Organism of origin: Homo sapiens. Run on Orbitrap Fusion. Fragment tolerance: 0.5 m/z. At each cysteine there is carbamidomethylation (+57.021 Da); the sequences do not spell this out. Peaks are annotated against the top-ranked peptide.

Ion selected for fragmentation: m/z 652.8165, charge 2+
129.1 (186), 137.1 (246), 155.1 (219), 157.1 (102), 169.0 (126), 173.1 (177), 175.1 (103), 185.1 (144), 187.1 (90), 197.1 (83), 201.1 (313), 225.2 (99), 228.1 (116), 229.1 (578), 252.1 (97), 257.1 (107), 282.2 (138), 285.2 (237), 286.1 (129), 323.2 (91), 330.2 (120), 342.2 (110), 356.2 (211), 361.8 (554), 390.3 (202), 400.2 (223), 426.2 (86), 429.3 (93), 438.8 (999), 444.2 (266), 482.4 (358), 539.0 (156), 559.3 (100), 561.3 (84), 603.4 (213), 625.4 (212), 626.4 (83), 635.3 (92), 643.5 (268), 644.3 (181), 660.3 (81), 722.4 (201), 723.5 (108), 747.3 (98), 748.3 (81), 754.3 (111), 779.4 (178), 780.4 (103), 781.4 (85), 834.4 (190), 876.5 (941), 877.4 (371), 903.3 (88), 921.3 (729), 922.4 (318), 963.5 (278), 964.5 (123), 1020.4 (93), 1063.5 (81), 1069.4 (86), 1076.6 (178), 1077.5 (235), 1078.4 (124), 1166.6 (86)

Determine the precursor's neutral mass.
1303.618 Da, from (m/z − 1.00728) × 2.

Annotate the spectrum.
y1 +K(+8) 155.1
y4 +GTM 444.2
y5 +D 559.3
y6 +T 660.3
y7 +S 747.3
y8 +S 834.4
y9 +S 921.3
y10 +V 1020.4
y11 +G 1077.5
b3 +GGL 228.1
b4 +G 285.2
y1-H2O 137.1
y4-H2O 426.2
a4 257.1
a5 356.2
y9 iso1 922.4
y11 iso1 1078.4

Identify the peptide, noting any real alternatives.
GGLGVSSSTDGTMK(+8)
How sure: 99%

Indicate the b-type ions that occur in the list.
b3 and b4.

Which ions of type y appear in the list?
y1, y4, y5, y6, y7, y8, y9, y10 and y11.

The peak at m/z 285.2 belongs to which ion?
The m/z 285.2 peak is b4, meaning the first 4 residues (GGLG), charge 1+.